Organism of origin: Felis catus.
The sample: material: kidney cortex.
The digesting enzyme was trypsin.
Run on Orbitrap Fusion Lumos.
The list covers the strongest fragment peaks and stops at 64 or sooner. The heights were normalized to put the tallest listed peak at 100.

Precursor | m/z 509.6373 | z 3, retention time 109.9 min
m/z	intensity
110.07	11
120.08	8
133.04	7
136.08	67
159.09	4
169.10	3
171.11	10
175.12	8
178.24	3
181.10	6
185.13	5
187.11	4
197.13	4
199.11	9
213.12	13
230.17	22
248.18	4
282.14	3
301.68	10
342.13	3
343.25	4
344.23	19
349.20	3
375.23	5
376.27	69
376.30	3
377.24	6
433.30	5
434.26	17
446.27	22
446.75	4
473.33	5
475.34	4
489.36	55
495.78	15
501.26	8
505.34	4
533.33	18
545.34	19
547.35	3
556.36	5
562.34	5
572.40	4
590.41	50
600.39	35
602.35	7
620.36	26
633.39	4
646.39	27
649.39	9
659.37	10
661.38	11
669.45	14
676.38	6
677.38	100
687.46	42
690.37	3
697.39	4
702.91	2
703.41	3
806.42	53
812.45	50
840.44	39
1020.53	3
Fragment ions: 376.27 y1; 489.36 y2; 590.41 y3; 687.46 y4; 344.23 y4++; 377.24 b1; 434.26 b2; 533.33 b3; 620.36 b4; 677.38 b5; 840.44 b6; 572.40 y3-H2O; 669.45 y4-H2O; 602.35 b4-H2O; 659.37 b5-H2O; 1020.53 b8-H2O; 505.34 a3; 649.39 a5; 812.45 a6; 169.10 VS-H2O internal; 171.11 PT-CO internal; 181.10 PT-H2O internal; 187.11 VS internal; 199.11 PT internal; 120.08 imm F; 136.08 imm Y; 230.17 whole tag
Rank 1: [TMT6plex]-FGVSGYPTIK[TMT6plex] (confidence 99%)
Calculated monoisotopic mass: 1525.8910 Da
Explained intensity: 67%
Cleavages seen: 9 of 9
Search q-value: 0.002
Protein: Protein disulfide-isomerase (PDIA4, A0ABI8A4T8)
Protein positions: 282-291
Organism: Felis catus
Measured neutral mass: 1525.890 Da
Order not shown by the fragments: none